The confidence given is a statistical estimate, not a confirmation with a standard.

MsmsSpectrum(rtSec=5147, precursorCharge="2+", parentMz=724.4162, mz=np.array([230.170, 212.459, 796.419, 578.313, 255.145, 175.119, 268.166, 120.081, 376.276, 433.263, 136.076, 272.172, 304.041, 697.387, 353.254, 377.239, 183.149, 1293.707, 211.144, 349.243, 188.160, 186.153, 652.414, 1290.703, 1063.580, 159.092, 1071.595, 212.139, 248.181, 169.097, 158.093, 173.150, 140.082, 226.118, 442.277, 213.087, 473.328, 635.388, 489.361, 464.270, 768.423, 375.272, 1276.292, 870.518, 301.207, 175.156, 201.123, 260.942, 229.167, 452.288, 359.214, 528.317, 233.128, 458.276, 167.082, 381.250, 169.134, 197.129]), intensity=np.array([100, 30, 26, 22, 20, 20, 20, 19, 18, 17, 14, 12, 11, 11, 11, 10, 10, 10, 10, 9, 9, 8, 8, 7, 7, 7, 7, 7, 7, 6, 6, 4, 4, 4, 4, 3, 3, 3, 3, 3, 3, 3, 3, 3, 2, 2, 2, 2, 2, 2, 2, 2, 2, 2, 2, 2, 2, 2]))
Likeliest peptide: [+229.1629]-FSNFAPLGIPR
Match confidence: 99%
Other contenders: none
Intensity explained: 55% | Cleavages seen: 8 of 10 | Measured neutral mass: 1446.818 Da | Stretches of unproven order: F4-A5, P6-L7
Fragment matches:
Imm-F	120.08
y1-NH3	158.09
y1	175.12
whole tag	230.17
y2-NH3	255.15
int. PLG	268.17
y2	272.17
a1	349.24
b1	377.24
int. PLGI	381.25
y4	442.28
b2	464.27
b3	578.31
y6-NH3	635.39
y6	652.41
a5	768.42
b5	796.42
y8	870.52
b8	1063.58
y10	1071.60

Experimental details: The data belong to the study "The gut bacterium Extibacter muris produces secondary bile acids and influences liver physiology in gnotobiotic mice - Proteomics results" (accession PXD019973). This sample is of Mus musculus origin. Sample details: material: liver. The proteins had been digested by trypsin. Mass spectrometer used: Q Exactive HF.